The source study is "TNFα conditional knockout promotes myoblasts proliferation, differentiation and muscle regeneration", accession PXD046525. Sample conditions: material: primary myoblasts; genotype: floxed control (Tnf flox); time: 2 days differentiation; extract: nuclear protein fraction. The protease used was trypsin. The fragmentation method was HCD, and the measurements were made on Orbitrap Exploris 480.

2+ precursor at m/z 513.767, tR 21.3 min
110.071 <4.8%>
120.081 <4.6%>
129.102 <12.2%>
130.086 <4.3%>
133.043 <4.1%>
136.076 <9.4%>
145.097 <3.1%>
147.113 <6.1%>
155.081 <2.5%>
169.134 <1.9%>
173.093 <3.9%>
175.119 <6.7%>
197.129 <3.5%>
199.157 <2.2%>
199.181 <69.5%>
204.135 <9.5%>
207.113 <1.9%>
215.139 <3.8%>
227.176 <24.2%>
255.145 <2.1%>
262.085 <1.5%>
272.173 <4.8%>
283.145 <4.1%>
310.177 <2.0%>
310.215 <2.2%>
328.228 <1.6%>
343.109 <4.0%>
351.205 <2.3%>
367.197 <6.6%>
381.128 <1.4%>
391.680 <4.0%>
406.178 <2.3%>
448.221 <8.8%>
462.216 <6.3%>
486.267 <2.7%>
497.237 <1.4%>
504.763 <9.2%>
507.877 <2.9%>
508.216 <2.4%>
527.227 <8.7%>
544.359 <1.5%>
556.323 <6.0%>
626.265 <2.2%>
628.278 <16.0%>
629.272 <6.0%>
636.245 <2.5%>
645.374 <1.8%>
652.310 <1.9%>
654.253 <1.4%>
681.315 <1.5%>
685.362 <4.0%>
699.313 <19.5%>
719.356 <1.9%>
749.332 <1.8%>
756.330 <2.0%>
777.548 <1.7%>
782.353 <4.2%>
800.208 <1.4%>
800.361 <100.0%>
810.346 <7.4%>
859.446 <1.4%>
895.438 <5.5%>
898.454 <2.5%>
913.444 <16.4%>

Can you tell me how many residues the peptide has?
9 amino acid residues.

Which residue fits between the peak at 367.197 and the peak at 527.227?
Gap 160.030: cysteine (C) with carbamidomethylation, residue mass 160.031.

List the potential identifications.
LLTATC[Carbamidomethyl]GYK (confidence 0.99)

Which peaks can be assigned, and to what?
147.113 = y1; 310.177 = y2; 367.197 = y3; 527.227 = y4; 628.278 = y5; 699.313 = y6; 800.361 = y7; 913.444 = y8; 227.176 = b2; 129.102 = y1-H2O; 130.086 = y1-NH3; 782.353 = y7-H2O; 391.680 = y7-H2O^2; 895.438 = y8-H2O; 448.221 = y8-H2O^2; 310.215 = b3-H2O; 199.181 = a2; 504.763 = precursor-H2O^2; 145.097 = internal TA-CO; 155.081 = internal TA-H2O; 173.093 = internal TA; 197.129 = internal LT-H2O; 215.139 = internal LT; 262.085 = internal TC[Carbamidomethyl]; 133.043 = imm(C(cam)); 136.076 = imm(Y)

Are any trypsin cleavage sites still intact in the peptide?
None were missed.